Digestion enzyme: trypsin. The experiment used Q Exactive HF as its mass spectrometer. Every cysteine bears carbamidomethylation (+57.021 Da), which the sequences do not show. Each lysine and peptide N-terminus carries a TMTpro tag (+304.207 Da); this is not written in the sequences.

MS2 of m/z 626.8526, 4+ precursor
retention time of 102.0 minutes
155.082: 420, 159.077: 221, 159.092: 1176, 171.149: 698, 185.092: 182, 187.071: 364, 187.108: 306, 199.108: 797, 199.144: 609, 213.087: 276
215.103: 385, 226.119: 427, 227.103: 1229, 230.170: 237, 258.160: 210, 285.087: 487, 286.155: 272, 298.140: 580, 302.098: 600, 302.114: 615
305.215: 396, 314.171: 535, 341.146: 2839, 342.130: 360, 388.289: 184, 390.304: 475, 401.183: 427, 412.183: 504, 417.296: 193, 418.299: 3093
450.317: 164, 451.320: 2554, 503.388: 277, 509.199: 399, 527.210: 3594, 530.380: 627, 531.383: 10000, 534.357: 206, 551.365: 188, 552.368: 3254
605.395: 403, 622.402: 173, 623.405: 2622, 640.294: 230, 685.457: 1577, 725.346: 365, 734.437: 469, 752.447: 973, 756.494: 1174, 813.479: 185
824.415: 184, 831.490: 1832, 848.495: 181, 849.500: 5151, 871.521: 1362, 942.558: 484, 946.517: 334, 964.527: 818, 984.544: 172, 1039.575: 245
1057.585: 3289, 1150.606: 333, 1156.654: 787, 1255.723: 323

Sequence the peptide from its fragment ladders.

The precursor is at m/z 626.8526, its charge is 4+, and its neutral mass is 2503.381 Da.

y-ion ladder, read starting at the C-terminus, from H2O plus a proton (19.018):
y1 451.320: +432.302 = K(+304.21)
y2 552.368: +101.048 = T
y3 623.405: +71.037 = A
y4 752.447: +129.042 = E
y5 849.500: +97.053 = P
y6 964.527: +115.027 = D
y7 1150.606: +186.079 = W
What is left from the last y ion to MH+: 1353.78 = an unassigned stretch

From a start of one proton (1.007), the b ions read from the N-terminal end:
b1 418.299: +417.292 = L/I with the terminal +304.21
b2 531.383: +113.084 = L/I
b4 685.457: +154.074 = a mass that would fit G + P
b5 756.494: +71.037 = A
b6 871.521: +115.027 = D
b7 942.558: +71.037 = A
b8 1057.585: +115.027 = D
b9 1156.654: +99.069 = V
b10 1255.723: +99.069 = V

b 1255.723 plus y 1150.606 differs from the neutral mass plus two protons by 99.07 = V

The steps fix LL[gap 154.074]ADADVVVWDPEATK, where a mass stands for residues that they leave open. L stands for leucine or isoleucine, which have the same mass.

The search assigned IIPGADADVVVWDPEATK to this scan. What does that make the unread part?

- PG: calculated 154.074, observed 154.074
The peptide's calculated mass is 2503.382 Da.

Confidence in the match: confident
Fragment annotation:
531.383 → b2
849.500 → y5
527.210 → int. PGADAD
1057.585 → b8
552.368 → y2
418.299 → b1
341.146 → int. PGAD
623.405 → y3
451.320 → y1
831.490 → y5-H2O
685.457 → b4
871.521 → b6
227.103 → int. PE
159.092 → imm(W)
756.494 → b5
752.447 → y4
964.527 → y6
199.108 → int. PE-CO
1156.654 → b9
171.149 → int. VV-CO
302.114 → int. WD
199.144 → int. VV
302.098 → int. DAD
298.140 → int. PEA
314.171 → int. DVV
412.183 → int. PGADA
942.558 → b7
390.304 → a1
734.437 → y4-H2O
226.119 → int. PGA
401.183 → int. VWD
155.082 → int. PG
605.395 → y3-H2O
305.215 → cleaved tag
215.103 → int. DV
187.071 → int. AD
342.130 → int. DPE
946.517 → y6-H2O
1150.606 → y7
1255.723 → b10
187.108 → int. DV-CO
503.388 → a2
213.087 → int. DP
286.155 → int. VW
1039.575 → b8-H2O
159.077 → int. AD-CO
258.160 → int. VW-CO
534.357 → y2-H2O
185.092 → int. DP-CO